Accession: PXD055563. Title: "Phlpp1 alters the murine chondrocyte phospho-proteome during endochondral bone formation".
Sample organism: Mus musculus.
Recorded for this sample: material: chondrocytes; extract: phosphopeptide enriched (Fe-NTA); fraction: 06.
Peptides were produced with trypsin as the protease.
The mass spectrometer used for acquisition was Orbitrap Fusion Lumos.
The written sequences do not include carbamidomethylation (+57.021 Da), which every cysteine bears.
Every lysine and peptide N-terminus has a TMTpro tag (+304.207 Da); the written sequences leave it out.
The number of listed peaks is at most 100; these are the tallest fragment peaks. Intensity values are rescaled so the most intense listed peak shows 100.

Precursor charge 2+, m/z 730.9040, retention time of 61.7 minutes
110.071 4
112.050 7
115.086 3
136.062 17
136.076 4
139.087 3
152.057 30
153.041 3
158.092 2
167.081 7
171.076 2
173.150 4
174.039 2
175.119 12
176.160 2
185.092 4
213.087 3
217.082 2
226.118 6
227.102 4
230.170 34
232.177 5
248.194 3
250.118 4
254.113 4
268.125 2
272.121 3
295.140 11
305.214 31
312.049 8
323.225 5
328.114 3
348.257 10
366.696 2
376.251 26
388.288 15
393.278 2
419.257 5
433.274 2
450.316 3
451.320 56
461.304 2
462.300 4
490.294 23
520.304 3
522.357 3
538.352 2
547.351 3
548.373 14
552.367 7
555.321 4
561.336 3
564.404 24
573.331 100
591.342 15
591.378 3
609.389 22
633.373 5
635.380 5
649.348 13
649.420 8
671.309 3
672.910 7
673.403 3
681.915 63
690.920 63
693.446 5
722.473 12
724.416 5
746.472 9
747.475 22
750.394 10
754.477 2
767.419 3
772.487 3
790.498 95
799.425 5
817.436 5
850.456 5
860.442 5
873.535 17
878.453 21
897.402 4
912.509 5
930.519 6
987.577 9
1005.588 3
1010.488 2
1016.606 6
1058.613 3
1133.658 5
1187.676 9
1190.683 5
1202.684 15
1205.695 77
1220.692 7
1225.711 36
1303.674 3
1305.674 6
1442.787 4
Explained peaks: 451.320 = y1 | 564.404 = y2 | 693.446 = y3 | 790.498 = y4 | 376.251 = b1 | 490.294 = b2 | 671.309 = b3 | 897.402 = b5 | 1010.488 = b6 | 772.487 = y4-H2O | 873.535 = y5-H3PO4 | 987.577 = y6-H3PO4 | 573.331 = b3-H3PO4 | 799.425 = b5-H3PO4 | 912.509 = b6-H3PO4 | 348.257 = a1 | 462.300 = a2 | 681.915 = precursor-H3PO4^2+ | 305.214 = intact tag
Match: ANT[Phospho]PELK [firm]
Error: +0.1 ppm
Share of listed intensity explained: 41%
Cleavages seen: 6 of 6
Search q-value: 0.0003
Organism: Mus musculus
Observed mass: 1459.793 Da
Residues whose order the peaks leave open: none